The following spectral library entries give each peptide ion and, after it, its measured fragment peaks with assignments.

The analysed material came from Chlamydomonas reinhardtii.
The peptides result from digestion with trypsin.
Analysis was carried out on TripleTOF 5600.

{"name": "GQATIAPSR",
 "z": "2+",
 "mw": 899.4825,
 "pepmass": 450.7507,
 "peak_list": [[715.4650, 18], [715.4321, 36], [715.4089, 100, "y(7)"], [715.3789, 27], [644.3918, 27], [644.3853, 27], [644.3739, 36, "y(6)"], [644.3653, 36], [644.3524, 27], [586.3988, 18], [543.3469, 27], [543.3388, 18], [543.3321, 27, "y(5)"], [441.7699, 27], [441.7550, 18], [441.7491, 18], [441.7428, 18, "parent-H2O^2"], [433.2395, 18], [430.2526, 64], [430.2438, 64, "y(4)"], [430.2344, 55], [359.1995, 45, "y(3)"], [342.1720, 18, "y(3)-NH3"], [327.6668, 18], [299.1736, 18], [257.1193, 27, "b(3)"], [244.1689, 9], [203.1057, 9], [203.1017, 18], [186.0935, 18], [186.0837, 9, "b(2)"], [186.0798, 9], [152.0538, 9], [152.0494, 9], [152.0338, 9], [147.0655, 9], [136.0754, 9], [129.1003, 27], [129.0601, 9], [112.0447, 27]]}
Assignment confidence: secure